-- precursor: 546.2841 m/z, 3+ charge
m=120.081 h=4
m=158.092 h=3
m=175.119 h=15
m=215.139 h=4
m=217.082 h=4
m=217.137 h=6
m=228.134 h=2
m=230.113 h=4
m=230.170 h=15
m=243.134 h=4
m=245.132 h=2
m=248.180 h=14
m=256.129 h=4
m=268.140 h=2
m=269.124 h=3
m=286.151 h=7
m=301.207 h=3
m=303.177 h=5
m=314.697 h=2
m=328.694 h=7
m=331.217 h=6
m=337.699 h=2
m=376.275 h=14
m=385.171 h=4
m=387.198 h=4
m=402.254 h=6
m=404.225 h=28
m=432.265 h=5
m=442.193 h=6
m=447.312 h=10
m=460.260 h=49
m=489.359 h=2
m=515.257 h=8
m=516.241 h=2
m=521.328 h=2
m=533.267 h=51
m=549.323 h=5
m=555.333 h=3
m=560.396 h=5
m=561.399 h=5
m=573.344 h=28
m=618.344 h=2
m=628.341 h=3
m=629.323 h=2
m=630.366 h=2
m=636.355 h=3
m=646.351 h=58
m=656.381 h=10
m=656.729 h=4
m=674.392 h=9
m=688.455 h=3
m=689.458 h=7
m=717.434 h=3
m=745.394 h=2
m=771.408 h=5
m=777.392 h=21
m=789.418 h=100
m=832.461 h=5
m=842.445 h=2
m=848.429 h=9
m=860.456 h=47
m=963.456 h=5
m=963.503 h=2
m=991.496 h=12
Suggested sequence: [TMT6plex]-TELTDAMLETQR
Estimated confidence: almost certain
Modified residues: a TMT 6/10/11-plex tag on the N-terminus; Elemental formula: C65[13C]4H118N17[15N]O25S; Mass error: -2.2 ppm; Intensity explained: 81%; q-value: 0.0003; Taxon: Drosophila melanogaster; Measured neutral mass: 1635.830 Da; Residues the ladder does not order: none
Assigned peaks:
158.092  y1-NH3
175.119  y1
215.139  int LT
217.082  int TD
217.137  int ML-CO
230.113  int TQ
230.170  tag ion
243.134  int EL
245.132  int ML
286.151  y2-NH3
303.177  y2
331.217  b1
387.198  y3-NH3
404.225  y3
432.265  a2
460.260  b2
515.257  y4-H2O
516.241  y4-NH3
533.267  y4
555.333  b3-H2O
573.344  b3
628.341  y5-H2O
629.323  y5-NH3
646.351  y5
656.381  b4-H2O
674.392  b4
771.408  b5-H2O
777.392  y6
789.418  b5
832.461  a6
842.445  b6-H2O
848.429  y7
860.456  b6
963.456  y8
963.503  a7
991.496  b7

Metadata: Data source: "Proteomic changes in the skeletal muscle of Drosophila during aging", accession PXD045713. Sampled organism(s): Drosophila melanogaster. The digest was prepared with trypsin. The measurements used Orbitrap Fusion as the mass spectrometer and HCD for fragmentation.